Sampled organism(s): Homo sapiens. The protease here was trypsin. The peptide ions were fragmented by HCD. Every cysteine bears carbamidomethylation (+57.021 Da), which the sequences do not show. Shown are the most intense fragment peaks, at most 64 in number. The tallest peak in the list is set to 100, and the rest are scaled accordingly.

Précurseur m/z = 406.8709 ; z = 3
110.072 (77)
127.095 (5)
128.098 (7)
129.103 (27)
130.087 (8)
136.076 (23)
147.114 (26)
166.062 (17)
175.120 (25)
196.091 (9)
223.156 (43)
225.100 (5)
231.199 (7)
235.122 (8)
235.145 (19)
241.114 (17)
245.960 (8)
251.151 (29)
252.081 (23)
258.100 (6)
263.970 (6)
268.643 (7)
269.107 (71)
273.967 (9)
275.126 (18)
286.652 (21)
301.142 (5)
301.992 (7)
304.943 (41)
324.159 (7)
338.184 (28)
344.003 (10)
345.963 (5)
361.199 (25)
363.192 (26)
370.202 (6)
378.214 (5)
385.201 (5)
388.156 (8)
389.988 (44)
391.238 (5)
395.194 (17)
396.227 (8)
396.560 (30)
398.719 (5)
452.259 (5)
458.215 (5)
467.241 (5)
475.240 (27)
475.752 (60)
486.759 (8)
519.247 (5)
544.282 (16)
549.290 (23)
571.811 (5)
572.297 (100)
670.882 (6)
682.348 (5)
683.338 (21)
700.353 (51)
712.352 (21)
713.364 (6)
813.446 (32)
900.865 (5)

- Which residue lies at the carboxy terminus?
  The residue is arginine (R).

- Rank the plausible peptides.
  MHHIQPHYR [very high]

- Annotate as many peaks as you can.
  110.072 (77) imm(H)
127.095 (5) none
128.098 (7) none
129.103 (27) none
130.087 (8) none
136.076 (23) imm(Y)
147.114 (26) none
166.062 (17) none
175.120 (25) y1
196.091 (9) none
223.156 (43) internal HI-CO
225.100 (5) none
231.199 (7) none
235.122 (8) internal PH
235.145 (19) none
241.114 (17) a2
245.960 (8) none
251.151 (29) internal HI
252.081 (23) none
258.100 (6) none
263.970 (6) none
268.643 (7) none
269.107 (71) b2
273.967 (9) none
275.126 (18) internal HH
286.652 (21) y4^2
301.142 (5) none
301.992 (7) none
304.943 (41) none
324.159 (7) b5^2
338.184 (28) y2
344.003 (10) none
345.963 (5) none
361.199 (25) none
363.192 (26) y8^3
370.202 (6) none
378.214 (5) none
385.201 (5) none
388.156 (8) b3-H2O
389.988 (44) none
391.238 (5) none
395.194 (17) none
396.227 (8) none
396.560 (30) none
398.719 (5) none
452.259 (5) none
458.215 (5) y3-NH3
467.241 (5) y7-NH3^2
475.240 (27) y3
475.752 (60) y7^2
486.759 (8) none
519.247 (5) b4
544.282 (16) y8^2
549.290 (23) none
571.811 (5) none
572.297 (100) y4
670.882 (6) none
682.348 (5) none
683.338 (21) y5-NH3
700.353 (51) y5
712.352 (21) none
713.364 (6) none
813.446 (32) y6
900.865 (5) none